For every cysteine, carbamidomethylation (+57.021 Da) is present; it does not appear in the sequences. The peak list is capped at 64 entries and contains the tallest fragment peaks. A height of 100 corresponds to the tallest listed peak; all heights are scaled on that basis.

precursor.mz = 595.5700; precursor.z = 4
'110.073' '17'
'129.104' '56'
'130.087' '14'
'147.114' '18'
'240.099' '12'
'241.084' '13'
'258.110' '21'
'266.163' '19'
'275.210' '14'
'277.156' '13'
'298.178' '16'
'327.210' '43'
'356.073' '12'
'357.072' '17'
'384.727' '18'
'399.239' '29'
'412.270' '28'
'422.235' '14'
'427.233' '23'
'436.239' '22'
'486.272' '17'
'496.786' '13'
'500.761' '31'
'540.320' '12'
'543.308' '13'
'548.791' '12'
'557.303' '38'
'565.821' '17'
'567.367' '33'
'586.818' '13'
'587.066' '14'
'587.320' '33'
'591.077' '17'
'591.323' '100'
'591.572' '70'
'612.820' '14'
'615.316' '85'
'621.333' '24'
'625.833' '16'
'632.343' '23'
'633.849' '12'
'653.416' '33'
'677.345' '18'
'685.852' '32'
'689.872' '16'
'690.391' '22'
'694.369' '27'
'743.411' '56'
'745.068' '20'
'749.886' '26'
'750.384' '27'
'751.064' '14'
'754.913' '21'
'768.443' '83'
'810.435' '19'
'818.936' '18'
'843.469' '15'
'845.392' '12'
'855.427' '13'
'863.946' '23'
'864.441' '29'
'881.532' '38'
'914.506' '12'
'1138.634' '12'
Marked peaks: 147.114 -> y1 +K | 275.210 -> y2 +K | 412.270 -> y3 +H | 653.416 -> y5 +LQ | 327.210 -> y5++ | 768.443 -> y6 +D | 384.727 -> y6++ | 881.532 -> y7 +L | 1138.634 -> y9 +EQ | 633.849 -> y10++ +Q | 690.391 -> y11++ +L | 754.913 -> y12++ +E | 818.936 -> y13++ +Q | 399.239 -> b3 +RLE | 486.272 -> b4 +S | 615.316 -> b5 +E | 743.411 -> b6 +K | 436.239 -> b7++ +Q | 500.761 -> b8++ +E | 557.303 -> b9++ +L | 621.333 -> b10++ +Q | 685.852 -> b11++ +E | 749.886 -> b12++ +Q | 863.946 -> b14++ +LD | 745.068 -> b18+++ | 129.104 -> y1-H2O | 130.087 -> y1-NH3 | 496.786 -> y8-NH3++ | 810.435 -> y13-NH3++ | 427.233 -> b7-H2O++ | 548.791 -> b9-NH3++ | 612.820 -> b10-NH3++ | 677.345 -> b11-NH3++ | 855.427 -> b14-NH3++ | 587.320 -> a5 | 591.077 -> prec-H2O++++ | 591.323 -> prec-NH3++++ | 240.099 -> internal QE-H2O | 258.110 -> internal QE | 266.163 -> internal HK | 110.073 -> Imm-H | 591.572 -> prec-NH3++++ 13C | 750.384 -> b12++ 13C | 864.441 -> b14++ 13C
Likeliest peptide: RLESEKQELQEQLDLQHKK (confidence 0.90)
Chemical formula: C101H171N31O35
Share of listed intensity explained: 80%
Backbone bonds with an ion: 15 of 18
Source protein: Mitotic spindle assembly checkpoint protein MAD1 (MAD1L1, Q9Y6D9)
Protein positions: 182-200
Taxon: Homo sapiens
Observed mass: 2378.251 Da

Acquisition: Material from Homo sapiens was analysed. Protease: trypsin. The data were collected using HCD fragmentation.